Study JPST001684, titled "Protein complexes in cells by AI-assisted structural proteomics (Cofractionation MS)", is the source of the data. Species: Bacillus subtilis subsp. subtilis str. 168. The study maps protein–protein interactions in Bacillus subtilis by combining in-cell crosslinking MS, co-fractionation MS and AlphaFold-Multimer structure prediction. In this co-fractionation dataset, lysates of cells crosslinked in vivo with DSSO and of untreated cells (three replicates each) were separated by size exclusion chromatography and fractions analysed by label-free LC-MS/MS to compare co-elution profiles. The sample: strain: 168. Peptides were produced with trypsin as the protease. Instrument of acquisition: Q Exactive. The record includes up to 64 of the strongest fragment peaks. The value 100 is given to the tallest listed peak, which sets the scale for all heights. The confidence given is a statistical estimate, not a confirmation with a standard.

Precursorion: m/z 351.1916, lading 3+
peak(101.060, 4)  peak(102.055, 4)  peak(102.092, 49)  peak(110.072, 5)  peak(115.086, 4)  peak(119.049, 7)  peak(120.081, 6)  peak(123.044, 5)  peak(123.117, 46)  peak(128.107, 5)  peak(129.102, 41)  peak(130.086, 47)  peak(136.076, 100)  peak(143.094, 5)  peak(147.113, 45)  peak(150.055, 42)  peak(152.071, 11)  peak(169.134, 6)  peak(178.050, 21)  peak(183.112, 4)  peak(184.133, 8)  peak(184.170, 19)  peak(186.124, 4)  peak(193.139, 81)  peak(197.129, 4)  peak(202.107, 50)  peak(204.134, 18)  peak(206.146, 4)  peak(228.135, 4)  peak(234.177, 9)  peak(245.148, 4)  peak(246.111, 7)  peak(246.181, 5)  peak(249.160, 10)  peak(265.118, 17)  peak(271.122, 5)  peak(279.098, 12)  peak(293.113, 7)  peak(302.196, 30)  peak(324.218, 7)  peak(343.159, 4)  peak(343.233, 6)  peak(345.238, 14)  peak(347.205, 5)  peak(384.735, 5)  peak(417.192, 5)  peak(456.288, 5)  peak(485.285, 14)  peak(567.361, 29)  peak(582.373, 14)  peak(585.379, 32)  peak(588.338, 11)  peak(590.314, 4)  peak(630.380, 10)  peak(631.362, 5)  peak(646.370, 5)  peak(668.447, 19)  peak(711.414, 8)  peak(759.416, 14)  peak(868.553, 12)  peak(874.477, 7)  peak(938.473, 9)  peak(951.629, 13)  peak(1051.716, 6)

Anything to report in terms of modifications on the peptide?
Yes, it has oxidation on M4.

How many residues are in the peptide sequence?
Its length is 8 residues.

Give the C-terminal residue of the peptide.
Residue: lysine (K).

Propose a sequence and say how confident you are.
LYEM(+15.99)RPVK (prob. 0.99)

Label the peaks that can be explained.
* 147.113 = y1
* 246.181 = y2
* 343.233 = y3
* 646.370 = y5
* 938.473 = y7
* 129.102 = y1-H2O
* 130.086 = y1-NH3
* 582.373 = y5-CH4SO
* 711.414 = y6-CH4SO
* 874.477 = y7-CH4SO
* 249.160 = a2
* 102.055 = immonium E
* 136.076 = immonium Y

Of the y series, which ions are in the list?
y1, y2, y3, y5 and y7.

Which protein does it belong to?
Methylenetetrahydrofolate--tRNA-(uracil-5-)-methyltransferase TrmFO (trmFO, P39815), residues 31 to 38.

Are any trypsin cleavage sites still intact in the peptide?
Zero missed sites.

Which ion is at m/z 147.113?
m/z 147.113: y1, the last residue (K), charge 1+.